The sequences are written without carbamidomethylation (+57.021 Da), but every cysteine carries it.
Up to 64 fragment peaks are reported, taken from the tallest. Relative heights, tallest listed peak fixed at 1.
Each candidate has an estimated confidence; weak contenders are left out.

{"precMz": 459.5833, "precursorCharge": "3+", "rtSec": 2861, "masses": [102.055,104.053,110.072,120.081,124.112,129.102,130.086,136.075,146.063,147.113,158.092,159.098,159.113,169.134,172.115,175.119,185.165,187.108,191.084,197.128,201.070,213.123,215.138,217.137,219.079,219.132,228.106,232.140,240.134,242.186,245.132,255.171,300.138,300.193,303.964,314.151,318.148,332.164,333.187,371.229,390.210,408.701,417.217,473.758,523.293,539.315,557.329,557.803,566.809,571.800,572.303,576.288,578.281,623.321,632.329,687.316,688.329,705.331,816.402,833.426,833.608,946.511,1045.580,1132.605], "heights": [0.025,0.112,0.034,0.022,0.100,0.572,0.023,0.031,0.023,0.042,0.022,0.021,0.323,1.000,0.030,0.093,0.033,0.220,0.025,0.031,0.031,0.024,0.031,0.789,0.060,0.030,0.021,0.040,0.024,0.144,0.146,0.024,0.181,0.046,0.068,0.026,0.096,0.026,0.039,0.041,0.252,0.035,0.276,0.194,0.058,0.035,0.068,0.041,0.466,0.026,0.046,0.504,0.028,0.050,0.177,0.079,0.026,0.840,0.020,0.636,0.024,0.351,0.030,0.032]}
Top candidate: IMSVIKEWGTGR (99%)
Chemical formula: C61H101N17O17S | Monoisotopic mass: 1375.7282 Da | Mass error: -0.1 ppm | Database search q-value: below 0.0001 | Protein's organism: Mus musculus | Observed mass: 1375.728 Da
Labelled peaks: 102.055 imm. E, 104.053 imm. M, 158.092 y1-17, 159.113 int(SV-28), 175.119 y1, 187.108 int(SV), 191.084 int(MS-28), 201.070 int(MS-18), 217.137 a2, 219.079 int(MS), 232.140 y2, 242.186 int(IK), 245.132 b2, 300.138 int(MSV-18), 300.193 int(SVI), 314.151 b3-18, 318.148 int(MSV), 332.164 b3, 333.187 y3, 371.229 int(IKE), 390.210 y4, 408.701 y7-17^2, 417.217 y7^2, 473.758 y8^2, 523.293 y9^2, 557.803 y10-18^2, 566.809 y10^2, 576.288 y5, 623.321 y11-18^2, 632.329 y11^2, 687.316 y6-18, 705.331 y6, 816.402 y7-17, 833.426 y7, 946.511 y8, 1045.580 y9, 1132.605 y10

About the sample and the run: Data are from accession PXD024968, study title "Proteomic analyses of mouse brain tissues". This sample is of Mus musculus origin. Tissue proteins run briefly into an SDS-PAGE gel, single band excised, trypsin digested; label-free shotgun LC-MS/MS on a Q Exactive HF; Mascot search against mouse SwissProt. The proteins underwent trypsin digestion. Instrument used: Q Exactive HF. Fragmentation used: HCD.